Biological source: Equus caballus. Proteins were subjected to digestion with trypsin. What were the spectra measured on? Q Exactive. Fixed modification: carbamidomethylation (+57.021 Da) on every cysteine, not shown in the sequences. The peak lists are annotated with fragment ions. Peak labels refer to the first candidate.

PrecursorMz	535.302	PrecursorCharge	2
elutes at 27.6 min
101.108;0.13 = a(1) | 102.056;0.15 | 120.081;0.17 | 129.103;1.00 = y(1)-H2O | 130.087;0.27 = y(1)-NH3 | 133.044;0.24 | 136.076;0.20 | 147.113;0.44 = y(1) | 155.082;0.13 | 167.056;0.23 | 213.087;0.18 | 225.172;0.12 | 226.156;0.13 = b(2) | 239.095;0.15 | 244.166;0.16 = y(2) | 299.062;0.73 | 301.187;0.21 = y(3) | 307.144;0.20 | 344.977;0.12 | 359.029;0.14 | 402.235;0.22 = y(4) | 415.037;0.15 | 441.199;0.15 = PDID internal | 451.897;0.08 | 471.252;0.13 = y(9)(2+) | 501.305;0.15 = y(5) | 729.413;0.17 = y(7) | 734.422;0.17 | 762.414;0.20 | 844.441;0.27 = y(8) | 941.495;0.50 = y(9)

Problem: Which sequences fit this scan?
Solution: KPDIDVTGPK (99%)

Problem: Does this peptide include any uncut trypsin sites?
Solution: Zero missed sites.

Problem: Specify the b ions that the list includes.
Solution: b2.

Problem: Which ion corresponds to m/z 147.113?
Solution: m/z 147.113 is labelled y(1), which refers to the last residue (K), charge 1+.

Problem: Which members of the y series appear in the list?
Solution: y1, y2, y3, y4, y5, y7, y8 and y9.